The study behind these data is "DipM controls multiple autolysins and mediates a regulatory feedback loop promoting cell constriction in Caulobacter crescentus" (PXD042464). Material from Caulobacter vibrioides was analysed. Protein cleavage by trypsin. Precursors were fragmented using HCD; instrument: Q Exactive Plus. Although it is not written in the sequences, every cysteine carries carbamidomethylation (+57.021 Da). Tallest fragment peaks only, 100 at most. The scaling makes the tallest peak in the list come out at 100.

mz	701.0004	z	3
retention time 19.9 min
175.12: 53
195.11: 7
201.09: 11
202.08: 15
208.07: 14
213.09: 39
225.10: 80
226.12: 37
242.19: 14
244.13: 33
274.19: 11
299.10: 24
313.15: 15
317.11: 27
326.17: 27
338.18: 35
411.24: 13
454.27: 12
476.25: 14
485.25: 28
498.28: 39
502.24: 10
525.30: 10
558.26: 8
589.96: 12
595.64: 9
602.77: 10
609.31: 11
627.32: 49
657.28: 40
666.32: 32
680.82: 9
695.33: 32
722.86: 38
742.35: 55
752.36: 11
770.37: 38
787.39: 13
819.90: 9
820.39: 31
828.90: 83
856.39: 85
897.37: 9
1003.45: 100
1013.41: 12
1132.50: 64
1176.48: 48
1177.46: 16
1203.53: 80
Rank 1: GGSDKPDLKAEFNDESHVR [0.99]
Elemental formula: C88H137N27O33; Explained intensity: 83%; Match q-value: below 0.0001; Order not shown by the fragments: G1-S3, P6-D7
Fragment matches: y1+ = 175.12, internal AE = 201.09, b3+ = 202.08, internal PD = 213.09, internal SH = 225.10, internal LK = 242.19, internal DK = 244.13, y2+ = 274.19, b4-H2O+ = 299.10, b4+ = 317.11, internal PDL = 326.17, y3+ = 411.24, internal KPDL = 454.27, b10-H2O++ = 476.25, b10++ = 485.25, y4+ = 498.28, y8++ = 502.24, internal PDLKA = 525.30, y5-H2O+ = 609.31, y5+ = 627.32, b7+ = 657.28, y11++ = 666.32, precursor-NH3+++ = 695.33, y12++ = 722.86, y6+ = 742.35, b8-H2O+ = 752.36, b8+ = 770.37, y14-H2O++ = 819.90, y14-NH3++ = 820.39, y14++ = 828.90, y7+ = 856.39, y8+ = 1003.45, y9+ = 1132.50, y10+ = 1203.53